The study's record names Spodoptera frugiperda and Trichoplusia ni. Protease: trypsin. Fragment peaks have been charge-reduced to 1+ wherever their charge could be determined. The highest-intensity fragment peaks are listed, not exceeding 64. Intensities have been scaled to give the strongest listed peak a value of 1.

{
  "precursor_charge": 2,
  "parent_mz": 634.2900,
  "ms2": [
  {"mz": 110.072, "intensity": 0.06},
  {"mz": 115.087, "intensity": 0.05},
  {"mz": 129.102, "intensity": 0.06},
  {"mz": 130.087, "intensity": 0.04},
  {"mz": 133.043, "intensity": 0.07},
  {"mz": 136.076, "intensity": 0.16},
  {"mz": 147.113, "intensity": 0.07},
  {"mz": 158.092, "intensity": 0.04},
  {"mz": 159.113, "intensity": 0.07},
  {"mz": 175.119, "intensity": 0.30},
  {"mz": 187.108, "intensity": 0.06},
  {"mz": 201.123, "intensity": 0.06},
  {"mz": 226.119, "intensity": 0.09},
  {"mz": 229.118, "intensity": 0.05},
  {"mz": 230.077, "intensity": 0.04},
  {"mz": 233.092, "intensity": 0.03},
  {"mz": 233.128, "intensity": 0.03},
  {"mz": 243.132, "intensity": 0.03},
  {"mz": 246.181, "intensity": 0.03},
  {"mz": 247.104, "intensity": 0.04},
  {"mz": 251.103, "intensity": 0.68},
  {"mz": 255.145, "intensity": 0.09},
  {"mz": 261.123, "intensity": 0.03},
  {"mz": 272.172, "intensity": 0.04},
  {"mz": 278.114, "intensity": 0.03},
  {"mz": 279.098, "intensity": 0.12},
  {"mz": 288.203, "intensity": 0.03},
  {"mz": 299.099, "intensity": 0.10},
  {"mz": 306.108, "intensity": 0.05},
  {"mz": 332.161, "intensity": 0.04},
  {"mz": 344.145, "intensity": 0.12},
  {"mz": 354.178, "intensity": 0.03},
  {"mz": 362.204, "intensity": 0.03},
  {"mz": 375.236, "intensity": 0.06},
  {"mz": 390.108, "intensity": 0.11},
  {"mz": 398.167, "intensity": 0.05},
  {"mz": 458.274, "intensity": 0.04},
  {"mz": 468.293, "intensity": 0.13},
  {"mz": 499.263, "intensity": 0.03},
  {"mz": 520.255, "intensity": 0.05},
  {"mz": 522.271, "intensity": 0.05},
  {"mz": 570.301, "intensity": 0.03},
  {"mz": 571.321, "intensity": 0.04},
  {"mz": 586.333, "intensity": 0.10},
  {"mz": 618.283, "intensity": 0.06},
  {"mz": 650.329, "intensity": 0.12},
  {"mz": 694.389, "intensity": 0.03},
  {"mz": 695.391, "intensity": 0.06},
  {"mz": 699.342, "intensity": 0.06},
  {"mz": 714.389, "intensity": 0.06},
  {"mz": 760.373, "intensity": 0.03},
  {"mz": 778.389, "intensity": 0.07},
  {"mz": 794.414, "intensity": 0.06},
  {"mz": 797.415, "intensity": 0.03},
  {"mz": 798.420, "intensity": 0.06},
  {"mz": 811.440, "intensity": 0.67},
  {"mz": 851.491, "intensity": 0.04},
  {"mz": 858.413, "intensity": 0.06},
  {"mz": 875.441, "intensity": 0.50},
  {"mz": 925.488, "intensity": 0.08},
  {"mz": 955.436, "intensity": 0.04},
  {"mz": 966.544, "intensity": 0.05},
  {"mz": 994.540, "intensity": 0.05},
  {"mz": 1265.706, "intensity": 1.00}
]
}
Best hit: DYNPQQM(ox)SIR (0.50); else DYNPQQM(ox)SLR (0.50)
These differ only by I and L, which have the same mass.
Measured neutral mass: 1266.565 Da
Annotated peaks (top candidate):
imm. Y	136.076
y(1)-17	158.092
y(1)	175.119
a(2)	251.103
b(2)	279.098
y(2)	288.203
internal PQQ	354.178
y(3)	375.236
y(4)-64	458.274
y(4)	522.271
y(5)-64	586.333
y(5)	650.329
y(6)-64	714.389
y(6)-18	760.373
y(6)	778.389
y(7)-64	811.440
y(7)-17	858.413
y(7)	875.441
y(8)-64	925.488